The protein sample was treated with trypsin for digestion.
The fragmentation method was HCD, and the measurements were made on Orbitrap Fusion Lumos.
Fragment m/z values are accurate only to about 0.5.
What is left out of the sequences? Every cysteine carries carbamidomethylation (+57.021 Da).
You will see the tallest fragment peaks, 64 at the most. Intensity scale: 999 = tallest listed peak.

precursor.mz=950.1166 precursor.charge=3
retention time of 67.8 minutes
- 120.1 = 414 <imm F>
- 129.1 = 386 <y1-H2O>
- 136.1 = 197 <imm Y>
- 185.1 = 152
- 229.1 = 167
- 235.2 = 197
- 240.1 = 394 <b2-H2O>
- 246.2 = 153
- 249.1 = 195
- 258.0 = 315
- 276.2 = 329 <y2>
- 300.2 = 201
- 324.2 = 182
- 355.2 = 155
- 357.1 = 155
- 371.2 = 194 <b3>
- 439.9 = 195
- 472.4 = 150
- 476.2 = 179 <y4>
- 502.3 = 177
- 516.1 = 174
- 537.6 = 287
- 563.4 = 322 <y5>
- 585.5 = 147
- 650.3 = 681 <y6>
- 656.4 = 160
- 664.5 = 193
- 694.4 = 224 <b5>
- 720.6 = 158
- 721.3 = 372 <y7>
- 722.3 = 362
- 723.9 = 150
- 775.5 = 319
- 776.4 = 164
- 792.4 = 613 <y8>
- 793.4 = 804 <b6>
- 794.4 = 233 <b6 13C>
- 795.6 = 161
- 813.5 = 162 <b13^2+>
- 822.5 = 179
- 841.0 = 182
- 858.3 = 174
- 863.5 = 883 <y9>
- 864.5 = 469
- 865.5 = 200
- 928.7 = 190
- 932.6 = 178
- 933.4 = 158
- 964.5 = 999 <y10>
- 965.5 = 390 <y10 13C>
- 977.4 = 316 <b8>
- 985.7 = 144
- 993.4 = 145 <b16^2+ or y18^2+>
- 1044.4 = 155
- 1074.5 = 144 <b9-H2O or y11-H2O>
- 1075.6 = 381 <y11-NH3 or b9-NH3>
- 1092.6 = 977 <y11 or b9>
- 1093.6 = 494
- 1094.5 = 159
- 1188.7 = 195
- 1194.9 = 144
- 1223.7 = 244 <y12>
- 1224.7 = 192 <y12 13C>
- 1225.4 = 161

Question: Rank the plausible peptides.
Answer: EKLCYVALDFEQEMQTAAASSSLEK
Confidence in the match: 99%

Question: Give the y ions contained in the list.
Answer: y2, y4, y5, y6, y7, y8, y9, y10 and y12.

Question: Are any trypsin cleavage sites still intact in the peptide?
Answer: Yes, 1: after K2.

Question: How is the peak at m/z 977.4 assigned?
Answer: The peak at m/z 977.4 is b8: the first 8 residues (EKLCYVAL), charge 1+.